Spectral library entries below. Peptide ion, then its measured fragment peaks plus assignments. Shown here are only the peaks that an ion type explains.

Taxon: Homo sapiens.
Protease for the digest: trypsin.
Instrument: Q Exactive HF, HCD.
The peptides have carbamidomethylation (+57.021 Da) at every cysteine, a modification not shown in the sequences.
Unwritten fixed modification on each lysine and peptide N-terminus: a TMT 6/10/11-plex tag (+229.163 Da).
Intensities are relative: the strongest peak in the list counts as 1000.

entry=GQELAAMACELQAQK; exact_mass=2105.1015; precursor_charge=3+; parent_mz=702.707
# mz	Relative	assignment
133.043	98	imm(C(cam))
175.090	43	internal AM-CO
185.127	30	internal LA
203.085	55	internal AM
230.170	334	whole tag
232.075	64	internal AC
242.150	34	internal LQ
262.086	54	internal CE-CO
290.080	143	internal CE
361.118	39	internal ACE
376.276	402	y1
403.165	30	internal CEL
415.250	56	b2
486.324	43	y2-H2O
487.308	115	y2-NH3
504.334	325	y2
516.298	54	a3
544.293	336	b3
575.372	429	y3
629.382	51	a4
657.377	376	b4
685.421	30	y4-H2O
686.403	122	y4-NH3
700.419	54	a5
728.414	605	b5
771.456	75	a6
799.451	1000	b6
816.514	84	y5
902.498	34	a7
930.492	256	b7
1001.529	171	b8
1161.558	33	b9
1290.602	40	b10
$$$$
Est. probability: 0.99

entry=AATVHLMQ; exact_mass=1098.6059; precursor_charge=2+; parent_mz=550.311
# mz	Relative	assignment
110.072	1000	imm(H)
147.076	137	y1
223.155	29	internal HL-CO
230.170	99	whole tag
251.150	28	internal HL
273.212	18	a1
278.117	38	y2
301.207	42	b1
344.249	16	a2
355.214	120	b5^2
372.244	63	b2
445.297	33	a3
455.281	71	b3-H2O
473.292	371	b3
544.366	114	a4
554.351	136	b4-H2O
572.361	641	b4
681.425	32	a5
709.420	57	b5
$$$$
Est. probability: 0.99

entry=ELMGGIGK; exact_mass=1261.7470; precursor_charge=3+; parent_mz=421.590
# mz	Relative	assignment
143.118	91	internal GI-CO
171.113	13	internal GI
230.170	347	whole tag
331.218	150	a1
359.213	552	b1
376.276	231	y1
415.286	12	y2-H2O
433.297	1000	y2
444.302	135	a2
454.286	24	b2-H2O
472.297	545	b2
546.382	37	y3
575.343	34	a3
603.338	161	b3
603.403	16	y4
632.364	15	a4
660.359	322	b4
660.423	48	y5
689.385	101	a5
717.380	315	b5
$$$$
Est. probability: 0.99